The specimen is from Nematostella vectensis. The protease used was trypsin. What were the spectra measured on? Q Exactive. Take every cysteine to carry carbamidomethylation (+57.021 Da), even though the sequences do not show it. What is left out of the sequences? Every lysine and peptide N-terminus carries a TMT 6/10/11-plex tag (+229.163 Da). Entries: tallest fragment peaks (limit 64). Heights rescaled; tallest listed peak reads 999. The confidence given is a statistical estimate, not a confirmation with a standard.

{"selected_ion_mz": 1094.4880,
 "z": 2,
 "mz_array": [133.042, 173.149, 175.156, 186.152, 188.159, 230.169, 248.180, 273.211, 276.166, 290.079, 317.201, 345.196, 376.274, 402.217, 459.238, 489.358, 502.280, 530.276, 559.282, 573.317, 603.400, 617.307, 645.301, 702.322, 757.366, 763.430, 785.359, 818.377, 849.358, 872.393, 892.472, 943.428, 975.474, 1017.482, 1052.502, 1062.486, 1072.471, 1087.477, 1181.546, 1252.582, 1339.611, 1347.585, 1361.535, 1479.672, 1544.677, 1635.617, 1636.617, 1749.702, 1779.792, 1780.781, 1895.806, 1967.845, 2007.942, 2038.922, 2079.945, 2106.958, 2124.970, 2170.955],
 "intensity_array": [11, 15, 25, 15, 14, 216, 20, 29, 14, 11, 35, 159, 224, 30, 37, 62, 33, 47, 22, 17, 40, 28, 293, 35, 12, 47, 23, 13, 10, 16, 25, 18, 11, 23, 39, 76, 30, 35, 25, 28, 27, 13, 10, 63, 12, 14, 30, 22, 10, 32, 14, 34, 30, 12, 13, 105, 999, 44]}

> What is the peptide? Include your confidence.
1. DGGADGM[Oxidation]SAECECNIK [0.99]

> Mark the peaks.
376.274 y1
489.358 y2
603.400 y3
763.430 y4
892.472 y5
1052.502 y6
1181.546 y7
1252.582 y8
1339.611 y9
345.196 b1
402.217 b2
459.238 b3
530.276 b4
645.301 b5
702.322 b6
849.358 b7
1479.672 y11-CH4SO
785.359 b7-CH4SO
872.393 b8-CH4SO
943.428 b9-CH4SO
1072.471 b10-CH4SO
1361.535 b12-CH4SO
1635.617 b14-CH4SO
317.201 a1
502.280 a4
617.307 a5
1062.486 precursor-CH4SO^2
133.042 C(cam) immonium
230.169 intact tag